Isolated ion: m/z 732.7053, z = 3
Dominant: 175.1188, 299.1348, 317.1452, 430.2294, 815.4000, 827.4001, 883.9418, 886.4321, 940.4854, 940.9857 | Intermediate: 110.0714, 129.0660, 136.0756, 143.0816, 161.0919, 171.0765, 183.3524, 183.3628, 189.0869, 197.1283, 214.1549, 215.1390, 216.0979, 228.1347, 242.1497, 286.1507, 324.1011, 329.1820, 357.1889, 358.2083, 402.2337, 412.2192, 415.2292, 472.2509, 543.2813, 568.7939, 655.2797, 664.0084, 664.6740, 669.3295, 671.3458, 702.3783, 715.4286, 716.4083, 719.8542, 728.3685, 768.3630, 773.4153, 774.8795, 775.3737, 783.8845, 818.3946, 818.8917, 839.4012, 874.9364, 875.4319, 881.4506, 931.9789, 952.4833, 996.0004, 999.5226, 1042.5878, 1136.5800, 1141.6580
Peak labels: {"358.2083": "y4", "415.2292": "y5", "472.2509": "y6", "671.3458": "y9", "728.3685": "y10", "815.4000": "y11", "886.4321": "y12", "999.5226": "y13", "1136.5800": "y14", "568.7939": "y14++", "669.3295": "y16++", "719.8542": "y17++", "783.8845": "y18++", "883.9418": "y20++", "940.4854": "y21++", "189.0869": "b2", "317.1452": "b3", "430.2294": "b4", "774.8795": "y18-H2O++", "775.3737": "y18-NH3++", "874.9364": "y20-H2O++", "875.4319": "y20-NH3++", "931.9789": "y21-NH3++", "996.0004": "y22-NH3++", "171.0765": "b2-H2O", "299.1348": "b3-H2O", "412.2192": "b4-H2O", "818.8917": "b17-NH3++", "161.0919": "a2", "402.2337": "a4", "129.0660": "internal GA", "143.0816": "internal AA", "214.1549": "internal QI-CO", "216.0979": "internal SQ", "242.1497": "internal QI", "329.1820": "internal SQI", "110.0714": "H immonium", "940.9857": "y21++ M+1"}
Possible identities:
- TSQILSQTSNHIASGGAAGGPGGK - confident
Theoretical neutral mass: 2195.0931 Da | Mass error: +0.5 ppm | Share of listed intensity explained: 68% | Cleavages seen: 15 of 23 | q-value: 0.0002 | Protein match: Dynamin protein dnm1 (A0A0F7SL65) | Protein's organism: Phaffia rhodozyma | Observed mass: 2195.094 Da | Order not fixed by the main ion series: T1-S2, L5-S6, S9-N10, G16-A18, P21-K24

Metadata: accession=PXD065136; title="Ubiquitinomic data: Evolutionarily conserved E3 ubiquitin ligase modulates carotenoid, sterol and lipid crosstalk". organism=Phaffia rhodozyma. Digestion enzyme: trypsin. The fragmentation method was HCD, and the measurements were made on Q Exactive HF-X.